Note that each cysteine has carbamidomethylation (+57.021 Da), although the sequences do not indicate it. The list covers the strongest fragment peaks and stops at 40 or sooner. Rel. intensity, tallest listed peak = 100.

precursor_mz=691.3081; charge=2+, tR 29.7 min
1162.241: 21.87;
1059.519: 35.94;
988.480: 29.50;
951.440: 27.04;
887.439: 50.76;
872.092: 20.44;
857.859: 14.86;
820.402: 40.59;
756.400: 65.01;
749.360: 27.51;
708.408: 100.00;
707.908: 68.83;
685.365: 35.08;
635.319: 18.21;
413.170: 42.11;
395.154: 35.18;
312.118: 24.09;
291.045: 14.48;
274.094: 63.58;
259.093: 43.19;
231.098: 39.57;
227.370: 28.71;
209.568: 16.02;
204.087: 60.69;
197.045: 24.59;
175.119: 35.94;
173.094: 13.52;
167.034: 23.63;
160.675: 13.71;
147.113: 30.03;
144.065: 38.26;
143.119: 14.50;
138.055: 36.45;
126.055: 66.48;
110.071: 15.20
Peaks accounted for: 175.12 y1; 231.10 a2; 259.09 b2; 312.12 b3-H2O; 413.17 b4-H2O; 635.32 y5; 685.37 y6-CH4SO; 749.36 y6; 756.40 y7-CH4SO; 820.40 y7; 887.44 y8-CH4SO; 951.44 y8
Leading candidate: EEATMANEALM[+15.9949]R [99%]
Mods: oxidation on M11
Chemical formula: C54H92N16O22S2
Calculated monoisotopic mass: 1380.6014 Da
Mass error: +0.2 ppm
Intensity explained: 36%
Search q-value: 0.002
From protein: Merlin (NF2, P35240)
Position in protein: 365-376
Protein's organism: Homo sapiens
Neutral mass: 1380.602 Da
Residues whose order the peaks leave open: A3-T4, E8-M11

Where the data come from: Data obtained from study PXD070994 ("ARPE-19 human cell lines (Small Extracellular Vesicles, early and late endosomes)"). Derived from Homo sapiens. Experimental condition: strain: ARPE-19; material: late endosomes; genotype: wild type. Protease: trypsin. Acquisition was done on Q Exactive HF.